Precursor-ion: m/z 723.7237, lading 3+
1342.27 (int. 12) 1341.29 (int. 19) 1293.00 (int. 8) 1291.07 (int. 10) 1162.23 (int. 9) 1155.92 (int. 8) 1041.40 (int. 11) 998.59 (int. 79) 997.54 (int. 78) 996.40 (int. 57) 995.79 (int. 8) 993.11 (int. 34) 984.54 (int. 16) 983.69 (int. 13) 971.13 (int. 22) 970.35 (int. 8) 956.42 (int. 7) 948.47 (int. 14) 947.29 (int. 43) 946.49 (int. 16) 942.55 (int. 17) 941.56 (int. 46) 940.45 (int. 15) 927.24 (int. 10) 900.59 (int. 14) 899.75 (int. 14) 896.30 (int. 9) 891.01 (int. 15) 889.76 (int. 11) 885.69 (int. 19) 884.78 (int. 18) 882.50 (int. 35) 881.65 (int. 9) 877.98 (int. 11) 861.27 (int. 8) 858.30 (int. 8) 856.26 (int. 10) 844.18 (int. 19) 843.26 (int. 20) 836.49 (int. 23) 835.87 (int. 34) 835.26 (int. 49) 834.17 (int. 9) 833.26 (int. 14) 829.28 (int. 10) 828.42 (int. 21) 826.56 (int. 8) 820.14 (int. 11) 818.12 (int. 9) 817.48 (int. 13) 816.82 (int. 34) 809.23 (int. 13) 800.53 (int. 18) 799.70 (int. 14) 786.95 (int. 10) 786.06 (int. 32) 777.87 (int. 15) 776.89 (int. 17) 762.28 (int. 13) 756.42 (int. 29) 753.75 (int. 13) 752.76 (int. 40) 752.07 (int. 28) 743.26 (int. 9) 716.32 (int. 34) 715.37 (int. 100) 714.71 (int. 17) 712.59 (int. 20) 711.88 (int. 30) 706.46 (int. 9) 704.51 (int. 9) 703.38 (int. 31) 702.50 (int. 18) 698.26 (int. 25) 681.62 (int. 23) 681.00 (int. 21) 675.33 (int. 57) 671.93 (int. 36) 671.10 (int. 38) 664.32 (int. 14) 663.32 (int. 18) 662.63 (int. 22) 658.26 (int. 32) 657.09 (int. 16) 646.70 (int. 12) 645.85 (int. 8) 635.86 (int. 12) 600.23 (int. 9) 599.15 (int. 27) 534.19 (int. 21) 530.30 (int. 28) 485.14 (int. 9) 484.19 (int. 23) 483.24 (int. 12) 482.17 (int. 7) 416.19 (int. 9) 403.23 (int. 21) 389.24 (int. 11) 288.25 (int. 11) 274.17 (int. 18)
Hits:
- IAWIDPLSGLM(ox)GALGQNQLR	99%
Formula: C96H157N27O28S | Theoretical neutral mass: 2168.1412 Da | Error: +3.7 ppm | Matched intensity: 26% | Cleavages seen: 13 of 19 | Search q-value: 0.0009 | Neutral mass: 2168.149 Da | Order not fixed by the main ion series: I1-A2, W3-I4, P6-L7, G9-M11, L19-R20
Peak identities: 288.25 (y2), 416.19 (y3), 530.30 (y4), 658.26 (y5), 715.37 (y6), 828.42 (y7), 956.42 (y9), 681.00 (y13 2+), 786.06 (y15 2+), 993.11 (y18 2+), 484.19 (b4), 599.15 (b5), 896.30 (b8), 635.86 (b12 2+), 671.10 (b13 2+), 756.42 (b15 2+), 941.56 (b18 2+), 485.14 (b4 M+1), 600.23 (b5 M+1), 716.32 (y6 M+1), 829.28 (y7 M+1)

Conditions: Proteolytic enzyme: trypsin. For these measurements the instrument was LTQ Orbitrap. Fragment m/z values are accurate only to about 0.5.